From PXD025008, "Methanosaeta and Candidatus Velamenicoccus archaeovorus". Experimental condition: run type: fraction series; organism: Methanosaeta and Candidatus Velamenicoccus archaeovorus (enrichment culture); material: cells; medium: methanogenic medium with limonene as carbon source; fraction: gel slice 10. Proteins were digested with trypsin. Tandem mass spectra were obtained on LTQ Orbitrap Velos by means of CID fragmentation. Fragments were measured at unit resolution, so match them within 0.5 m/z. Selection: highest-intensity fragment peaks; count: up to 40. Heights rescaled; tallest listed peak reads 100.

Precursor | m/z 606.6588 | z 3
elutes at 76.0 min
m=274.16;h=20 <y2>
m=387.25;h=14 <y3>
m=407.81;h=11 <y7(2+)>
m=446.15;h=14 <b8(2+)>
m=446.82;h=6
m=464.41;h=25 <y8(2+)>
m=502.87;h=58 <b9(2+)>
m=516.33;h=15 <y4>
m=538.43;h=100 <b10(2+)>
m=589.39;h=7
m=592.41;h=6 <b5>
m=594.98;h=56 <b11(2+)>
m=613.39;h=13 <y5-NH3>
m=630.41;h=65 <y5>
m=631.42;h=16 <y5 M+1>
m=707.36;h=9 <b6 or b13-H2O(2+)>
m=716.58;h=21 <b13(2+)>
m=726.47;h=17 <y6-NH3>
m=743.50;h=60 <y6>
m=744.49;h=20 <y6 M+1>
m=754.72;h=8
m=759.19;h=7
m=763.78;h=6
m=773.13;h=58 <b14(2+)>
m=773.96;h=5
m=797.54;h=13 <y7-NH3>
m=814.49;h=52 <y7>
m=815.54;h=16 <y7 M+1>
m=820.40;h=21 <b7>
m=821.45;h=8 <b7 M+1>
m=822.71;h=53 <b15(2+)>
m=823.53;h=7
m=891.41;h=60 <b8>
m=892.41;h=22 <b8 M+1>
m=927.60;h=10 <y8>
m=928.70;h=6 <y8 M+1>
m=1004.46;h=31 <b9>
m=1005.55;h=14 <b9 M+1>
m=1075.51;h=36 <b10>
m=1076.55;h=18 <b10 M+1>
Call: YEDLADLAIALNEIVR
Assignment confidence: confident
Modifications: none | Chemical formula: C81H132N20O27 | Calculated mass: 1816.9571 Da | Intensity explained: 95% | Backbone bonds with an ion: 10 of 15 | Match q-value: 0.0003 | Stretches of unproven order: Y1-A5, D6-L7